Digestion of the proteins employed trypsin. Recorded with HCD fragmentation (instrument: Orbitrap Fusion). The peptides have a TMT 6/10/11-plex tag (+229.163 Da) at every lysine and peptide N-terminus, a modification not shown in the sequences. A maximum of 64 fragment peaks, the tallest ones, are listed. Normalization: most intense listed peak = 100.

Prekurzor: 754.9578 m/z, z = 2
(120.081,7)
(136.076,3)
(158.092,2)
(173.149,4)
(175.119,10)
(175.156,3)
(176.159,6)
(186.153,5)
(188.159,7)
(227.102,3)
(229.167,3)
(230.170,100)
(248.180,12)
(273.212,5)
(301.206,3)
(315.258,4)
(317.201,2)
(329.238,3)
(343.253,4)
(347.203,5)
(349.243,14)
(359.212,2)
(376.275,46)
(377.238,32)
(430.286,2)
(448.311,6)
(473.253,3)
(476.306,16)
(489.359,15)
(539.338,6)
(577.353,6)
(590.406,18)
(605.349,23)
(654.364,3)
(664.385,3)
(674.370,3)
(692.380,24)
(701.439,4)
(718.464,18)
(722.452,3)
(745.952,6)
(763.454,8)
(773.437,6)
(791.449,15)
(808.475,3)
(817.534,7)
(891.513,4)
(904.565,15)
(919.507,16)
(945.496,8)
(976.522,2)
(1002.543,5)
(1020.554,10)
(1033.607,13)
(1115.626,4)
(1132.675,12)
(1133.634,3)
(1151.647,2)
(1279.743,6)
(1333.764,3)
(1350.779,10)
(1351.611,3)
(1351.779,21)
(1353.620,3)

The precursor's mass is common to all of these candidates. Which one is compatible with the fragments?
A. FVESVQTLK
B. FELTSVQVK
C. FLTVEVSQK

It is A, FVESVQTLK. b and y ions that find a matching peak: 16 for A, 4 for B and 4 for C.

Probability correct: 0.99
Labelled peaks: immonium F at 120.081, cleaved tag at 230.170, a1 at 349.243, y1 at 376.275, b1 at 377.238, a2 at 448.311, b2 at 476.306, y2 at 489.359, a3 at 577.353, y3 at 590.406, b3 at 605.349, a4 at 664.385, b4-H2O at 674.370, b4 at 692.380, y4-NH3 at 701.439, y4 at 718.464, parent-H2O++ at 745.952, a5 at 763.454, b5-H2O at 773.437, b5 at 791.449, y5 at 817.534, a6 at 891.513, y6 at 904.565, b6 at 919.507, b7-H2O at 1002.543, b7 at 1020.554, y7 at 1033.607, b8-H2O at 1115.626, y8 at 1132.675, b8 at 1133.634